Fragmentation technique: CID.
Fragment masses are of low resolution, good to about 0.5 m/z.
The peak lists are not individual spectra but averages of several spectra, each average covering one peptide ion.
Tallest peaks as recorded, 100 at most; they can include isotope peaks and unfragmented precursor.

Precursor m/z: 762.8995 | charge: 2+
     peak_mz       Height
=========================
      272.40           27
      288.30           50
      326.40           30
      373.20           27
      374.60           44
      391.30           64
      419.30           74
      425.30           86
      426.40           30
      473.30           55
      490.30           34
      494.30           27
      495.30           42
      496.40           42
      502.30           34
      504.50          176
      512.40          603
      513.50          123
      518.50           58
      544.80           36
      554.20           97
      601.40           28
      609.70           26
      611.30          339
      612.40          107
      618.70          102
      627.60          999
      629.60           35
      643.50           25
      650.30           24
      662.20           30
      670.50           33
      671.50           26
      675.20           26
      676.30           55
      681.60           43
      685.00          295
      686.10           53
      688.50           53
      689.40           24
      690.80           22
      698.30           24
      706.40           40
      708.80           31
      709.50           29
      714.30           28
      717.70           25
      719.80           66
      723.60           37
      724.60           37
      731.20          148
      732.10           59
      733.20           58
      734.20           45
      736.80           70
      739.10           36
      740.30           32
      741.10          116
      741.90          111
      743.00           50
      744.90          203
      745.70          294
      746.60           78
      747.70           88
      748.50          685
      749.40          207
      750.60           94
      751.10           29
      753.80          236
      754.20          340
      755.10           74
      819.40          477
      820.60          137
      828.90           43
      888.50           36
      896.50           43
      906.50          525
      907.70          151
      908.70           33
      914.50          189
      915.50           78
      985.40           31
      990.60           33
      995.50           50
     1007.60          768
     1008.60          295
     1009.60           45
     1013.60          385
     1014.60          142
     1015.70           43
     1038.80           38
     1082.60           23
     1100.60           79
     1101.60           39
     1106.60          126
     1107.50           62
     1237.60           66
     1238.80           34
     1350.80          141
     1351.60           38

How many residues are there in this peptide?
Peptide length = 14 residues.

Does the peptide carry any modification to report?
None to report.

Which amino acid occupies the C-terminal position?
R, arginine.

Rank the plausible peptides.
{"GVDFVTSAHVSHLR": 0.99}

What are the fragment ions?
  288.30 y2
  391.30 a4
  419.30 b4
  425.30 y3
  426.40 y3 M+1
  490.30 a5
  494.30 y4-H2O
  504.50 y9++
  512.40 y4
  513.50 y4 M+1
  554.20 y10++
  601.40 b6-H2O
  611.30 y5
  612.40 y5 M+1
  627.60 y11++
  685.00 y12++
  706.40 b7
  748.50 y6
  749.40 y6 M+1
  754.20 prec-H2O++
  819.40 y7
  820.60 y7 M+1
  888.50 y8-H2O
  896.50 b9-H2O
  906.50 y8
  914.50 b9
  915.50 b9 M+1
  990.60 y9-NH3
  995.50 b10-H2O
  1007.60 y9
  1008.60 y9 M+1
  1013.60 b10
  1014.60 b10 M+1
  1082.60 b11-H2O
  1100.60 b11
  1101.60 b11 M+1
  1106.60 y10
  1107.50 y10 M+1
  1237.60 b12
  1350.80 b13

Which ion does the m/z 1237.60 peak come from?
The peak at m/z 1237.60 is b12: the first 12 residues (GVDFVTSAHVSH), charge 1+.

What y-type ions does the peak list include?
y2, y3, y4, y5, y6, y7, y8, y9, y10, y11 and y12.

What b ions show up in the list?
b4, b7, b9, b10, b11, b12 and b13.